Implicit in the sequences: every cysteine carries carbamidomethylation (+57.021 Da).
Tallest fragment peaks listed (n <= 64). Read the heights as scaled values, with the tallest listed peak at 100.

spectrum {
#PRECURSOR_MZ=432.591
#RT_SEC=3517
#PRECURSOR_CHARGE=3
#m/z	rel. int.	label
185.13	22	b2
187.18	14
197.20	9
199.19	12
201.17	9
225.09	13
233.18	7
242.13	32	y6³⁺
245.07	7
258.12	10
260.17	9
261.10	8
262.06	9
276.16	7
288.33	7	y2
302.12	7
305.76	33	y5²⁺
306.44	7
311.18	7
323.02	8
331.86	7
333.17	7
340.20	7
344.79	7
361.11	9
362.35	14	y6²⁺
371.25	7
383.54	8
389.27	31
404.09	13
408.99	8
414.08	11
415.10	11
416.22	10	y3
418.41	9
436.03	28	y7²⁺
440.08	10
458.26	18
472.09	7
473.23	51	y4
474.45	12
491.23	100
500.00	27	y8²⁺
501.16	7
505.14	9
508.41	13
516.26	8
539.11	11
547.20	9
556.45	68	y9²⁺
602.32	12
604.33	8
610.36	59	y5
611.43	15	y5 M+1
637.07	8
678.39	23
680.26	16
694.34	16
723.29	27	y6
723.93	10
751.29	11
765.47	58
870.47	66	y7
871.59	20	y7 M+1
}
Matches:
1) AIIQFLHGQLR (confidence 99%)
Elemental formula: C60H98N18O14
Share of listed intensity explained: 43%
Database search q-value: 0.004
Cleavage: one end was not made by the enzyme

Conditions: The sample analysed here came from Mus musculus. Sample details: material: oncogene-expressing (E1A, HRas G12V) mouse embryonic fibroblasts; genotype: control shRNA (Renilla); medium: DMEM with 10% FBS. The protease here was trypsin. The measurements used Orbitrap Eclipse as the mass spectrometer and HCD for fragmentation. Fragment m/z values are accurate only to about 0.5.